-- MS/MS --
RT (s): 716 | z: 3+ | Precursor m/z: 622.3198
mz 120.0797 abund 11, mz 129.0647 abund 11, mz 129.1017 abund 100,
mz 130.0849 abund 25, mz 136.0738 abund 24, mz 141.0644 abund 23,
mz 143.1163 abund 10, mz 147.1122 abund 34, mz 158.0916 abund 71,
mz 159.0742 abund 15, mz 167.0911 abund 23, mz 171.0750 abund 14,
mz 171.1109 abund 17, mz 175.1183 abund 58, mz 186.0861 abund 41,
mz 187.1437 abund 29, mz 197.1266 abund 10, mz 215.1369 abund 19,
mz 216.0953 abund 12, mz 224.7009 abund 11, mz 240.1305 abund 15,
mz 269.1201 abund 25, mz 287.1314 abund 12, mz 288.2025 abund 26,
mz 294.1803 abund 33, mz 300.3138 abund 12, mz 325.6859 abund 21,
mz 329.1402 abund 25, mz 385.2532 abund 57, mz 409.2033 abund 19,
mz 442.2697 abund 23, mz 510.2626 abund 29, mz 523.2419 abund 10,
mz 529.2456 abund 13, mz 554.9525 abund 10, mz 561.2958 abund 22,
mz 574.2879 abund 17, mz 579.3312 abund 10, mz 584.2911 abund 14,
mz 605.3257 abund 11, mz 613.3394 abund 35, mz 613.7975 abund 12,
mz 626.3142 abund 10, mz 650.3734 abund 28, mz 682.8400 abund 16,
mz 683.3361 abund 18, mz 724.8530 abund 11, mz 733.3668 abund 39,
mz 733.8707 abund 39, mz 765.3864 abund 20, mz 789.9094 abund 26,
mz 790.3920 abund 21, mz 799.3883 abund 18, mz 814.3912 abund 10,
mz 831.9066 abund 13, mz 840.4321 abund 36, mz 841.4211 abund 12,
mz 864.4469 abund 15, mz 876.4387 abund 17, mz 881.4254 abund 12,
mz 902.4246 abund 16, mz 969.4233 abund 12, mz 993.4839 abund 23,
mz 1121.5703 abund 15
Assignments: 175.1183 [y1], 288.2025 [y2], 385.2532 [y3], 579.3312 [y4], 650.3734 [y5], 325.6859 [y5^2], 765.3864 [y6], 864.4469 [y7], 993.4839 [y8], 561.2958 [y9^2], 682.8400 [y11^2], 733.3668 [y12^2], 789.9094 [y13^2], 840.4321 [y14^2], 186.0861 [b2], 287.1314 [b3], 724.8530 [y12-NH3^2], 831.9066 [y14-NH3^2], 269.1201 [b3-H2O], 158.0916 [a2], 683.3361 [y11^2 M+1], 733.8707 [y12^2 M+1]
First choice: NATLTNEKEVDAH(cam)PIR
How sure: 55%
Alternatives: NATLTNEKEVDAH(cam)PLR (prob. 15%)
I/L variants: identical fragment masses.
Neutral mass: 1863.938 Da

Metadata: Derived from Arabidopsis thaliana. Experimental condition: material: anthers; time: flower stage 12-15; extract: immunoprecipitate. Digestion: trypsin. The peptide ions were fragmented by HCD; the mass spectrometer was LTQ.